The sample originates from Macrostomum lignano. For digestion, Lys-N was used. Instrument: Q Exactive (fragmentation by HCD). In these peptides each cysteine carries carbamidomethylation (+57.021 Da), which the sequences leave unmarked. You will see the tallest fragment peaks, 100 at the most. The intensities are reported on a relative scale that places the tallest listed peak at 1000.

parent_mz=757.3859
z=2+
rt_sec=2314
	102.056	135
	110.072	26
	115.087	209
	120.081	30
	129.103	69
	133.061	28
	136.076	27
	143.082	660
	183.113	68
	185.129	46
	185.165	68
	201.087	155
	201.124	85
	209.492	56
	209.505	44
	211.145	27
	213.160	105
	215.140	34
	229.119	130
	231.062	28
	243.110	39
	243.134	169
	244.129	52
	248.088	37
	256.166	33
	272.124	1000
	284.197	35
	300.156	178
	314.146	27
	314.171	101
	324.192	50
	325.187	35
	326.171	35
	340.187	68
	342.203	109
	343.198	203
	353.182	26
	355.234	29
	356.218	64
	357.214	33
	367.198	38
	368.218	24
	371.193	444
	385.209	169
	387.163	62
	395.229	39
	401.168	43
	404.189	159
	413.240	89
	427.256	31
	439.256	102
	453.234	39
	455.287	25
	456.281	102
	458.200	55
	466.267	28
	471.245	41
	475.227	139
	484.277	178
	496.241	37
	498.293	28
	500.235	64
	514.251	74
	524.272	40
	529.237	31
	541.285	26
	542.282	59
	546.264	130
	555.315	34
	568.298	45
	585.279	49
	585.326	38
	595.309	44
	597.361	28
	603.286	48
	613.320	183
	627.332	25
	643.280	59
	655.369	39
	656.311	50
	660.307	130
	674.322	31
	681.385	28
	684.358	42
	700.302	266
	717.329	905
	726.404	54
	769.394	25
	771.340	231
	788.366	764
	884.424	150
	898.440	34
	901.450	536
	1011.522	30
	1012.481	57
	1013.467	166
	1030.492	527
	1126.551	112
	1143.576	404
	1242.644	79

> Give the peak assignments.
133.061 → y1+ +N
248.088 → y2+ +D
404.189 → y3+ +R
475.227 → y4+ +A
546.264 → y5+ +A
660.307 → y6+ +N
717.329 → y7+ +G
788.366 → y8+ +A
901.450 → y9+ +L
1030.492 → y10+ +E
1143.576 → y11+ +L
1242.644 → y12+ +V
143.082 → b2+ +AA
272.124 → b3+ +E
371.193 → b4+ +V
484.277 → b5+ +L
613.320 → b6+ +E
726.404 → b7+ +L
231.062 → y2-NH3+
387.163 → y3-NH3+
458.200 → y4-NH3+
529.237 → y5-NH3+
643.280 → y6-NH3+
700.302 → y7-NH3+
771.340 → y8-NH3+
884.424 → y9-NH3+
1012.481 → y10-H2O+
1013.467 → y10-NH3+
1126.551 → y11-NH3+
353.182 → b4-H2O+
466.267 → b5-H2O+
595.309 → b6-H2O+
115.087 → a2+
244.129 → a3+
343.198 → a4+
456.281 → a5+
585.326 → a6+
185.129 → int LA
185.165 → int VL-CO
201.087 → int AE
201.124 → int EV-CO
213.160 → int VL
215.140 → int LE-CO
229.119 → int EV
243.110 → int AGN
243.134 → int LE
300.156 → int AEV
314.146 → int AGNA
314.171 → int ELA
324.192 → int EVL-H2O
342.203 → int EVL
356.218 → int LEL
413.240 → int AEVL
427.256 → int LELA
455.287 → int VLEL
471.245 → int EVLE
102.056 → E immonium

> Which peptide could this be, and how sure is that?
AAEVLELAGNAARDN - 0.99

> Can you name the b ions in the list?
b2, b3, b4, b5, b6 and b7.

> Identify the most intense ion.
m/z 272.124 is assigned as b3+, that is, the first 3 residues (AAE), charge 1+.

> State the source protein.
Histone H2A (BOX15_Mlig008896g1, A0A267E4M0), residues 112 to 126 (shared; other genes: 8).

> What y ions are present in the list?
y1, y2, y3, y4, y5, y6, y7, y8, y9, y10, y11 and y12.